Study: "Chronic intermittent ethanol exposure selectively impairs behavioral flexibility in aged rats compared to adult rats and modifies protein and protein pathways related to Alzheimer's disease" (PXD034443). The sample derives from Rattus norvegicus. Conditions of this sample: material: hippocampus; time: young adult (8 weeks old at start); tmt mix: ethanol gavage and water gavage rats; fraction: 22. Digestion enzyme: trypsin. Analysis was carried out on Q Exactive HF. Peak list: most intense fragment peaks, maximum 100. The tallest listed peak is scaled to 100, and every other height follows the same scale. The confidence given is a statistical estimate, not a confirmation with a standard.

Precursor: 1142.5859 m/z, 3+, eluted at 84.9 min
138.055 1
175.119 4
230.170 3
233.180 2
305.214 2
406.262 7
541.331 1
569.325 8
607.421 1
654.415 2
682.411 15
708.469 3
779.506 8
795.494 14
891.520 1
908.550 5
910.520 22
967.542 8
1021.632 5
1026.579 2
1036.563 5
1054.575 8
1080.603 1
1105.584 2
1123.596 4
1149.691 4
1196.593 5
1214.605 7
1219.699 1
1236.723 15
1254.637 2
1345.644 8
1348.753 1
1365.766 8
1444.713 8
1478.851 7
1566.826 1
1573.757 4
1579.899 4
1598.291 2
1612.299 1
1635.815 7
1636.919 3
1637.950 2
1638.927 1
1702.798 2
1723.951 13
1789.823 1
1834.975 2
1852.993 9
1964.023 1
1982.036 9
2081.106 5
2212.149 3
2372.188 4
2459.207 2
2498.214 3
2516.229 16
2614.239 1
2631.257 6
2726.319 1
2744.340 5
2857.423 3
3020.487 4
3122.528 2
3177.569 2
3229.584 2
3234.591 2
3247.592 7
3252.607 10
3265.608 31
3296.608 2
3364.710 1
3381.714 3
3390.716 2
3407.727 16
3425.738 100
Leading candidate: [TMTpro]-TYLLDGSC[Carbamidomethyl]MVEESGTLESQLEATK[TMTpro]R [0.99]
Modified residues: a TMTpro tag on the N-terminus, carbamidomethylation on C8 and a TMTpro tag on K24; Monoisotopic mass: 3424.7351 Da; Error: +0.2 ppm; Neutral mass: 3424.736 Da
Annotated peaks:
- y1, 175.119
- cleaved tag, 305.214
- b1, 406.262
- a2, 541.331
- b2, 569.325
- y2, 607.421
- a3, 654.415
- b3, 682.411
- y3, 708.469
- y4, 779.506
- b4, 795.494
- y5-NH3, 891.520
- y5, 908.550
- b5, 910.520
- b6, 967.542
- y6, 1021.632
- a7, 1026.579
- b7-H2O, 1036.563
- b7, 1054.575
- y7, 1149.691
- b8-H2O, 1196.593
- b8, 1214.605
- y8-NH3, 1219.699
- y8, 1236.723
- b9, 1345.644
- y9, 1365.766
- b10, 1444.713
- y10, 1478.851
- b11, 1573.757
- y11, 1579.899
- y12, 1636.919
- b12, 1702.798
- y13, 1723.951
- b13, 1789.823
- y14-H2O, 1834.975
- y14, 1852.993
- y15-H2O, 1964.023
- y15, 1982.036
- y16, 2081.106
- y17, 2212.149
- y18, 2372.188
- y19, 2459.207
- y20-H2O, 2498.214
- y20, 2516.229
- y21-NH3, 2614.239
- y21, 2631.257
- y22-H2O, 2726.319
- y22, 2744.340
- y23, 2857.423
- y24, 3020.487
- b24-NH3, 3234.591
- precursor, 3425.738